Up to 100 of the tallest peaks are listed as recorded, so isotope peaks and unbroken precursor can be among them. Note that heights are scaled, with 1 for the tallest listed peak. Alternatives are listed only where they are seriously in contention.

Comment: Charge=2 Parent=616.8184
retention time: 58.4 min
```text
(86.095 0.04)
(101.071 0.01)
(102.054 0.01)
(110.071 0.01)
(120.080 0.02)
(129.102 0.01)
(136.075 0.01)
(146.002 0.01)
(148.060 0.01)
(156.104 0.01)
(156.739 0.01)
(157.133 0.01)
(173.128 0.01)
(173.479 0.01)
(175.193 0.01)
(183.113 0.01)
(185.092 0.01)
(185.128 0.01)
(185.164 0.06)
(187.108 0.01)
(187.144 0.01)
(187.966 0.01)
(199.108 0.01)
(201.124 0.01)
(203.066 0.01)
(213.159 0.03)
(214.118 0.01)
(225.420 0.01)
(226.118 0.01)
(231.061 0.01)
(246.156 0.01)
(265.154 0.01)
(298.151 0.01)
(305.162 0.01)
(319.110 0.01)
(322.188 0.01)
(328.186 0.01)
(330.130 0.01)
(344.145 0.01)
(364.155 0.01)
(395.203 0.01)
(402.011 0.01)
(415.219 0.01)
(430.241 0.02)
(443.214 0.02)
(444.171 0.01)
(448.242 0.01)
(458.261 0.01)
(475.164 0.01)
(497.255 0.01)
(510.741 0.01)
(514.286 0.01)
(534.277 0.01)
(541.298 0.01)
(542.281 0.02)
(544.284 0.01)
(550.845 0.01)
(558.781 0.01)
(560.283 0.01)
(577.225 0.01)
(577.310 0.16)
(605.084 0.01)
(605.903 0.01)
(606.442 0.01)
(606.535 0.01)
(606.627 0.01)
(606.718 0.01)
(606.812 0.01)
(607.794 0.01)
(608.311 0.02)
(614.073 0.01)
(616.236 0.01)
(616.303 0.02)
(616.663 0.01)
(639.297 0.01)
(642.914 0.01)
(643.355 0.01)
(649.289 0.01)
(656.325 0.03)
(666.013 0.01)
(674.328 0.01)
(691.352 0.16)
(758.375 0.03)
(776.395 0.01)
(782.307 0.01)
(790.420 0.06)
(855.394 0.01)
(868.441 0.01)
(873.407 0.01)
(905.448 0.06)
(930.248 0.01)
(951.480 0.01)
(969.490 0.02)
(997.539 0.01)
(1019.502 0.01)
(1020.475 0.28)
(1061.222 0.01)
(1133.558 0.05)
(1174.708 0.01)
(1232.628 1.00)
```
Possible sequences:
#1 VLDDVNPSARF (prob. 99%)
Modifications: none
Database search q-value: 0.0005
Source protein: Discoidin domain-containing receptor 2 (DDR2, Q16832)
Organism: Homo sapiens
Neutral mass: 1231.622 Da
Stretches of unproven order: P7-A9
Assignments:
1232.628  p
1020.475  y9
691.352  y6
577.310  y5
790.420  y7
185.164  a2
905.448  y8
1133.558  y10
86.095  Imm-L/I
213.159  b2
656.325  b6
542.281  b5
120.080  Imm-F
443.214  b4
534.277  b10 2+
344.145  LDD internal
330.130  DDV internal
560.283  y5-NH3
328.186  b3
674.328  y6-NH3
510.741  y9 2+
514.286  a5
322.188  y2
415.219  a4
639.297  b6-NH3
305.162  y2-NH3
231.061  DD internal
214.118  VN internal
444.171  DDVN internal
185.092  PS internal
203.066  DD-CO internal

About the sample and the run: In terms of species, the sample is from Homo sapiens. The sample: run type: fraction series; strain: SK-N-MC expressing HLA-A*02:01; material: cells; health: Ewing sarcoma; treatment: untreated; extract: HLA class I peptides (bb7.2 immunoprecipitation); fraction: 9. The peptides were measured without protease digestion. The measurements were made on Orbitrap Fusion.